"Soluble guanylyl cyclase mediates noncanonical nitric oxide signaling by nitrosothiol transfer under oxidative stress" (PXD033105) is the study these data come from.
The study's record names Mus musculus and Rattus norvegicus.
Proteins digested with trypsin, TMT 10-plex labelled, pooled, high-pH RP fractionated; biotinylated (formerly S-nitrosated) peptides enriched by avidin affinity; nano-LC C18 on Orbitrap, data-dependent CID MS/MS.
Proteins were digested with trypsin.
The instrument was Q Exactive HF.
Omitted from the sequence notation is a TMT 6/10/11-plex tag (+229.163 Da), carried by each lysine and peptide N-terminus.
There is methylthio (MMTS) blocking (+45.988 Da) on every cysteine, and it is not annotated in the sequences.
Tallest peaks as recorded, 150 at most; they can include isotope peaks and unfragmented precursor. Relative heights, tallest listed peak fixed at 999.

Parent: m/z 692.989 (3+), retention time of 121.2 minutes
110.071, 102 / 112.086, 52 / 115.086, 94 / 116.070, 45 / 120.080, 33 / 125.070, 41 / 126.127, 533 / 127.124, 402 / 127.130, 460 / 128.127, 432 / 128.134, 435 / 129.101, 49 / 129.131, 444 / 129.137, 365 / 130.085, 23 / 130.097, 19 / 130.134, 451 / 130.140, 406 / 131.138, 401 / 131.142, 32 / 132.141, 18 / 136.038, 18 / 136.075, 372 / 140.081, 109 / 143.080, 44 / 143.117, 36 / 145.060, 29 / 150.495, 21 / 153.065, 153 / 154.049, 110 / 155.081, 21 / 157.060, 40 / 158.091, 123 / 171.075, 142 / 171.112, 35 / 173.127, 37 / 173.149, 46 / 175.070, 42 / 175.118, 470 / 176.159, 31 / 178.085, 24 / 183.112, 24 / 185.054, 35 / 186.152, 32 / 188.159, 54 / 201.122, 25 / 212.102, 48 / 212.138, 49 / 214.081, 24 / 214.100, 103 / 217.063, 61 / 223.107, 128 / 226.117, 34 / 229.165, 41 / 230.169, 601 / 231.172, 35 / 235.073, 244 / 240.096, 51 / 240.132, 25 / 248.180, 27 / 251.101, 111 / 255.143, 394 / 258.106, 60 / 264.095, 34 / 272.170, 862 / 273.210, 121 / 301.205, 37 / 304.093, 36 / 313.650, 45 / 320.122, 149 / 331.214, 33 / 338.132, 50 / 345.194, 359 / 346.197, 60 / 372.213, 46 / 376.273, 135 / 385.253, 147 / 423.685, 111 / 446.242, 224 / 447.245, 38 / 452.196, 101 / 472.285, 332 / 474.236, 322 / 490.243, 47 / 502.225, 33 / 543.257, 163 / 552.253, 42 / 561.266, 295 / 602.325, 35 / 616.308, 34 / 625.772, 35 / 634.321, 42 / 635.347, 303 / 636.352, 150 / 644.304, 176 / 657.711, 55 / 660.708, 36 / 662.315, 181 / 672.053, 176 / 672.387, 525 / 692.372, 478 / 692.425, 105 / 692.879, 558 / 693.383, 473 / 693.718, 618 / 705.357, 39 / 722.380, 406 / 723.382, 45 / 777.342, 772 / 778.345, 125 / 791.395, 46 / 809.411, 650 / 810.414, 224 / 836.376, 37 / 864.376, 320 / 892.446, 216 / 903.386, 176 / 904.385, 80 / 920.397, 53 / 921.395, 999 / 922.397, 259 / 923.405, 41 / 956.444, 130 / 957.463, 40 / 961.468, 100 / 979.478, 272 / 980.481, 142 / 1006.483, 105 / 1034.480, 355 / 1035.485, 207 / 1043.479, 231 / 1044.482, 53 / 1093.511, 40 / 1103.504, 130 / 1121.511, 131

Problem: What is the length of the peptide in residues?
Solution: It contains 17 residues.

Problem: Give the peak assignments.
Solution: 921.395 -> b7; 272.170 -> y2; 777.342 -> b5; 809.411 -> y7; 230.169 -> cleaved tag; 126.127 -> reporter ion; 175.118 -> y1; 127.130 -> reporter ion; 130.134 -> reporter ion; 129.131 -> reporter ion; 128.134 -> reporter ion; 128.127 -> reporter ion; 722.380 -> y6; 130.140 -> reporter ion; 127.124 -> reporter ion; 131.138 -> reporter ion; 255.143 -> y2-NH3; 136.075 -> immonium Y; 129.137 -> reporter ion; 345.194 -> b1; 1034.480 -> b8; 472.285 -> y4; 474.236 -> b2; 864.376 -> b6; 635.347 -> y5; 561.266 -> b3; 979.478 -> y9-CH4SO; 922.397 -> b7 M+1; 235.073 -> int. SM[Oxidation]; 1043.479 -> y9; 810.414 -> y7 M+1; 446.242 -> a2; 892.446 -> y8-CH4SO; 1035.485 -> b8 M+1; 662.315 -> b4; 903.386 -> b7-H2O; 644.304 -> b4-H2O; 543.257 -> b3-H2O; 636.352 -> y5 M+1; 320.122 -> int. SSY-H2O; 385.253 -> y3; 980.481 -> y9-CH4SO M+1; 1121.511 -> b9; 1103.504 -> b9-H2O; 956.444 -> y8; 223.107 -> int. SY-CO; 778.345 -> b5 M+1; 158.091 -> y1-NH3; 251.101 -> int. SY; 1006.483 -> a8; 904.385 -> b7-H2O M+1; 217.063 -> int. SM[Oxidation]-H2O; 346.197 -> b1 M+1; 1044.482 -> y9 M+1; 112.086 -> immonium R-NH3; 338.132 -> int. SSY; 791.395 -> y7-H2O; 723.382 -> y6 M+1; 175.070 -> int. SS; 634.321 -> a4; 923.405 -> b7 M+2; 1093.511 -> a9; 157.060 -> int. SS-H2O; 705.357 -> y6-NH3; 447.245 -> a2 M+1; 173.127 -> int. LS-CO; 836.376 -> a6; 143.117 -> int. GL-CO; 171.112 -> int. GL; 231.172 -> cleaved tag M+1; 131.142 -> reporter ion; 145.060 -> int. SG; 201.122 -> int. LS; 183.112 -> int. LS-H2O; 132.141 -> reporter ion M+1

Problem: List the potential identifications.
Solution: {"DESTDSGLSM[Oxidation]SSYSIPR": 0.99}